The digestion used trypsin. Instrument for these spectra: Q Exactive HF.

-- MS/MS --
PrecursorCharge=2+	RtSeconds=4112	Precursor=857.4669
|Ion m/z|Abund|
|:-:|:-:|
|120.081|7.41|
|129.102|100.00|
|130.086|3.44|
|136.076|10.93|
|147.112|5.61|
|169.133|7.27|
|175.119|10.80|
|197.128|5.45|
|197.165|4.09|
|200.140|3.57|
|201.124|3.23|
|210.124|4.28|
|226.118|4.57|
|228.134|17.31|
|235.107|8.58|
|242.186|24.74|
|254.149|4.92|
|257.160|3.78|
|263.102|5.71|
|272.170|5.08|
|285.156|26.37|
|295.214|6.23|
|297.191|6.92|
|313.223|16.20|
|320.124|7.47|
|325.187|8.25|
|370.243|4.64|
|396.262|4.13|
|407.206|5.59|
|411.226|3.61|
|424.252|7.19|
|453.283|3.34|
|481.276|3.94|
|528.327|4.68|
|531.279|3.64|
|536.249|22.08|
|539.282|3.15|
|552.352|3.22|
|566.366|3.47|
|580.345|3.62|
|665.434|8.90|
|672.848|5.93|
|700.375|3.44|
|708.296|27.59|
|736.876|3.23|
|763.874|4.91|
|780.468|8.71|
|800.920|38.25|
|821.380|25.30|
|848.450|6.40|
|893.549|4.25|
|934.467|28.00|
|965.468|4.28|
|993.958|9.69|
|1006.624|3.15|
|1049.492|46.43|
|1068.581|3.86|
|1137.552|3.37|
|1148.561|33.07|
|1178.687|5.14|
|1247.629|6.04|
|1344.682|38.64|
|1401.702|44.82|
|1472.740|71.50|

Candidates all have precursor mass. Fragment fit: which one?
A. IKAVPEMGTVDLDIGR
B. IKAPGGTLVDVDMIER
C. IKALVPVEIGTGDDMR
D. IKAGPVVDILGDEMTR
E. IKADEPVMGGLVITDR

IKAGPVVDILGDEMTR, labeled D. Compare the matched b and y ions: 7 for A, 8 for B, 7 for C, 24 for D and 7 for E.

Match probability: 99%
Peaks accounted for: y14 = 1472.740, y9 = 1049.492, y13 = 1401.702, y12 = 1344.682, y15^2 = 800.920, y10 = 1148.561, y8 = 934.467, y6 = 708.296, y7 = 821.380, b2 = 242.186, y4 = 536.249, b3 = 313.223, y1 = 175.119, b7 = 665.434, b8 = 780.468, int(AGPV) = 325.187, int(PV-CO) = 169.133, parent-H2O^2 = 848.450, b3-H2O = 295.214, y11 = 1247.629, y12^2 = 672.848, y3 = 407.206, int(PV) = 197.128, b12 = 1178.687, int(GPV) = 254.149, b4 = 370.243, int(AGP) = 226.118, b9 = 893.549, int(KAG) = 257.160, int(PVVD) = 411.226, int(KA) = 200.140, b6 = 566.366, y14^2 = 736.876, b10 = 1006.624